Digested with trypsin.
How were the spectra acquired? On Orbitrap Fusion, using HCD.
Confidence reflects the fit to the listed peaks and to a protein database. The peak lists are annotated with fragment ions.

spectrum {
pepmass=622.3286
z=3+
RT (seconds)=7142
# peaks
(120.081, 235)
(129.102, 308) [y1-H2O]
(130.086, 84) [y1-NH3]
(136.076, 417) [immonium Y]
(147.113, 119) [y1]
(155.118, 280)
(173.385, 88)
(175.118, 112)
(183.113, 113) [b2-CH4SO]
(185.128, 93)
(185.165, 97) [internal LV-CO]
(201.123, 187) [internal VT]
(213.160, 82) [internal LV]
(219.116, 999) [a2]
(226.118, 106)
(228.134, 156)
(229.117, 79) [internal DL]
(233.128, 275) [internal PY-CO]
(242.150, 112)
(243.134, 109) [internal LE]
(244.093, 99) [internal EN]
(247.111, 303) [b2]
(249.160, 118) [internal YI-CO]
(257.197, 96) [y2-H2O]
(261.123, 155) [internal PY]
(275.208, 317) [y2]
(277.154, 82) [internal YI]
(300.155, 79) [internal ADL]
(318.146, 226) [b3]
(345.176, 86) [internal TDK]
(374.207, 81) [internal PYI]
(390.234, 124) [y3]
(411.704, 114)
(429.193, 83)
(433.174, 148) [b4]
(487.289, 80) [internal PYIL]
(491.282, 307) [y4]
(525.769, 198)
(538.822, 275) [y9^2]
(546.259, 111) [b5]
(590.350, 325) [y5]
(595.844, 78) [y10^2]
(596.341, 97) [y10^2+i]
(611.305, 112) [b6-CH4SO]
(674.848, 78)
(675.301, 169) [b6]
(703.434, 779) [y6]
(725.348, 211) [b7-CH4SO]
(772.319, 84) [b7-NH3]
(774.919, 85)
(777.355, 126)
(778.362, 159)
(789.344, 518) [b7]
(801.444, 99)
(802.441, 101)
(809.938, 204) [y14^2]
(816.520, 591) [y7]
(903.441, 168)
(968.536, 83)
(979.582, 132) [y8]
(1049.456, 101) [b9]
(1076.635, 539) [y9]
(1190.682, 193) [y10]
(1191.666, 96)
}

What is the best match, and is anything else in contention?
M(+15.99)VADLENPYILVTDKK
Reliability: 99%

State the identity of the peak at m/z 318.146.
The peak at m/z 318.146 is b3: the first 3 residues (MVA), charge 1+.

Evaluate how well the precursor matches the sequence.
The m/z should be 622.3290 in theory, so the error is -0.7 ppm.